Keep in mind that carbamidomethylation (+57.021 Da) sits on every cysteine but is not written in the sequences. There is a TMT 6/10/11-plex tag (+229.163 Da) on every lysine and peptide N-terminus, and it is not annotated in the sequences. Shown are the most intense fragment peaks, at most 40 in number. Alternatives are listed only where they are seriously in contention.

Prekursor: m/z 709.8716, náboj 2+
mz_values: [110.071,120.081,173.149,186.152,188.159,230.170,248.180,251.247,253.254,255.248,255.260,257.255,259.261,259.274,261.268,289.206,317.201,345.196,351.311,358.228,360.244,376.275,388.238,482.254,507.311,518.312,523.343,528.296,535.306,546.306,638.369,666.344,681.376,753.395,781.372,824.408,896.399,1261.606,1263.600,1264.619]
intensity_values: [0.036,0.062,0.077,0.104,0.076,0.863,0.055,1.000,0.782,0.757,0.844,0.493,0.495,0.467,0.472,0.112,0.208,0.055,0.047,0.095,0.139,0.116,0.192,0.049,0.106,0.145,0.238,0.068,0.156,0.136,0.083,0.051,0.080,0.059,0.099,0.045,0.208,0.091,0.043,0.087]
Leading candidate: SAFMDDFK 0.99
Formula: C59[13C]8H101N11[15N]2O18S; Precursor mass error: -2.2 ppm; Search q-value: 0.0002; Organism: Mytilus galloprovincialis; Neutral mass: 1417.729 Da; Residues the ladder does not order: none
Marked peaks:
immonium F: 120.081
cleaved tag: 230.170
a1: 289.206
b1: 317.201
a2: 360.244
y1: 376.275
b2: 388.238
a3: 507.311
y2: 523.343
b3: 535.306
y3: 638.369
b4: 666.344
y4: 753.395
b5: 781.372
b6: 896.399

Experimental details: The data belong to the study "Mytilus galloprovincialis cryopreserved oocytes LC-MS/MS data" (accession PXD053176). The sample analysed here came from Mytilus galloprovincialis. Conditions of this sample: material: oocytes; multiplexed conditions: seawater control, DMSO 1.5 M, ethylene glycol 1.5 M, each cryoprotectant with flash freezing or monitored slow freezing; fraction: 5. Cleavage enzyme: trypsin. MS used: LTQ Orbitrap Elite.